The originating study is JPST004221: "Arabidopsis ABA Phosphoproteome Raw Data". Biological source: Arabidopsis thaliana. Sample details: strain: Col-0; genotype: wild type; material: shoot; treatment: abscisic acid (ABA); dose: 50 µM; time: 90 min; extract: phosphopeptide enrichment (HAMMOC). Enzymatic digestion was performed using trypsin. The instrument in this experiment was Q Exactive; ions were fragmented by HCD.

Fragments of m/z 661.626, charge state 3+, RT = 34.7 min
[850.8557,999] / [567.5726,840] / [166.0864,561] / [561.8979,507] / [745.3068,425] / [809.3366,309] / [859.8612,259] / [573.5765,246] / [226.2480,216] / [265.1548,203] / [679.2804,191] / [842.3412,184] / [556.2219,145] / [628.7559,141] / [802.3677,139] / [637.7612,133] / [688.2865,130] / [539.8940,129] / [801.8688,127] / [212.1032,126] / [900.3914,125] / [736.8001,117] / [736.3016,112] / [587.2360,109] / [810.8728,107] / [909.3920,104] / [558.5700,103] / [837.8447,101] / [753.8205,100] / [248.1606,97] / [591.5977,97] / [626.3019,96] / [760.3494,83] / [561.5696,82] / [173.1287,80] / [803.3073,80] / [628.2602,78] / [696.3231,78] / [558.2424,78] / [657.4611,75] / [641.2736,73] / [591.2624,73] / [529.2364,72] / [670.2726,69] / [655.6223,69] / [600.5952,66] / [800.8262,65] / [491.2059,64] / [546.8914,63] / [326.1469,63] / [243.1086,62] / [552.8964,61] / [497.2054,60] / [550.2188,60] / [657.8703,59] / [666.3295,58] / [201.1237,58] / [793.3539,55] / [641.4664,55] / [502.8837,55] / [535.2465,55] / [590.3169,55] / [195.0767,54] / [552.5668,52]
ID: SDS(ph)PKAHQNQTTNQTVF
Estimated confidence: 80%
Other contenders: S(ph)DSPKAHQNQTTNQTVF (prob. 20%)
Positional isomers that this scan does not fully resolve.
Neutral mass: 1981.856 Da
Annotation (first sequence): 166.0864 y1; 173.1287 int. TV-CO; 201.1237 int. TV; 243.1086 int. QN; 265.1548 y2; 587.2360 b10++; 628.7559 b11-H2O++; 637.7612 b11++; 655.6223 p-H2O+++; 679.2804 b12-H2O++; 688.2865 b12++; 696.3231 b13-H3PO4++; 736.3016 b13-H2O++; 736.8001 b13-NH3++; 745.3068 b13++; 760.3494 b14-H3PO4++; 800.8262 b14-NH3++; 803.3073 b7; 809.3366 b14++; 810.8728 b15-H3PO4++; 850.8557 b15-H2O++; 859.8612 b15++; 900.3914 b16-H2O++; 909.3920 b16++